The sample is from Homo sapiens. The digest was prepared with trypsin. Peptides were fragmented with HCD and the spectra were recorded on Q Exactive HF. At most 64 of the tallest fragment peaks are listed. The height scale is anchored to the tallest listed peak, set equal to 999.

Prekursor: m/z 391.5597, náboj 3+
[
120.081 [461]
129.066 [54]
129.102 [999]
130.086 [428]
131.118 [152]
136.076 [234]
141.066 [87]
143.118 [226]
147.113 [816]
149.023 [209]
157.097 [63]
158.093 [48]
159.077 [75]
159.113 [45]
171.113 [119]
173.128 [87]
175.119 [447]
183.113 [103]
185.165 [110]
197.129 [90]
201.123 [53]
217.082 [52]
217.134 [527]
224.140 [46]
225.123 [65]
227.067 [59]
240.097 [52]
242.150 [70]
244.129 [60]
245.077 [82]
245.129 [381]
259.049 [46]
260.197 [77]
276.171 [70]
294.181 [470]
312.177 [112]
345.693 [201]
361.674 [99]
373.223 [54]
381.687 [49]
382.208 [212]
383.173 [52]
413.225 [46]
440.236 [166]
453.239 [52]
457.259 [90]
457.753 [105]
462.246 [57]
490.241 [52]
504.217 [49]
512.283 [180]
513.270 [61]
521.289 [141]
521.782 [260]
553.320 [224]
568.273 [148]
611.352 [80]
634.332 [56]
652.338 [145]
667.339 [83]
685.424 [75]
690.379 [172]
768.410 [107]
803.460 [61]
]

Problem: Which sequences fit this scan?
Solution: LQQLHLQHR (prob. 99%)

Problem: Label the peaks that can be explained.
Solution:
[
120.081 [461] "?"
129.066 [54] "?"
129.102 [999] "?"
130.086 [428] "?"
131.118 [152] "?"
136.076 [234] "?"
141.066 [87] "?"
143.118 [226] "?"
147.113 [816] "?"
149.023 [209] "?"
157.097 [63] "?"
158.093 [48] "y1-NH3"
159.077 [75] "?"
159.113 [45] "?"
171.113 [119] "?"
173.128 [87] "?"
175.119 [447] "y1"
183.113 [103] "?"
185.165 [110] "?"
197.129 [90] "?"
201.123 [53] "?"
217.082 [52] "?"
217.134 [527] "?"
224.140 [46] "b2-H2O"
225.123 [65] "b2-NH3"
227.067 [59] "?"
240.097 [52] "?"
242.150 [70] "b2"
244.129 [60] "?"
245.077 [82] "?"
245.129 [381] "?"
259.049 [46] "?"
260.197 [77] "?"
276.171 [70] "?"
294.181 [470] "?"
312.177 [112] "y2"
345.693 [201] "y5^2+"
361.674 [99] "?"
373.223 [54] "?"
381.687 [49] "?"
382.208 [212] "?"
383.173 [52] "?"
413.225 [46] "?"
440.236 [166] "y3"
453.239 [52] "?"
457.259 [90] "?"
457.753 [105] "y7-NH3^2+"
462.246 [57] "?"
490.241 [52] "?"
504.217 [49] "?"
512.283 [180] "?"
513.270 [61] "?"
521.289 [141] "?"
521.782 [260] "y8-NH3^2+"
553.320 [224] "y4"
568.273 [148] "?"
611.352 [80] "?"
634.332 [56] "?"
652.338 [145] "?"
667.339 [83] "?"
685.424 [75] "?"
690.379 [172] "y5"
768.410 [107] "?"
803.460 [61] "y6"
]

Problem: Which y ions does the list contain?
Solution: y1, y2, y3, y4, y5 and y6.

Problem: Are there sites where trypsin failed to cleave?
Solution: Zero missed sites.

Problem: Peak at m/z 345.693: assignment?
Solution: The annotation at m/z 345.693 is y5^2+, which stands for the last 5 residues (HLQHR), charge 2+.

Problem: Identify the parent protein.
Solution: BMP-2-inducible protein kinase (BMP2K, Q9NSY1), residues 448 to 456.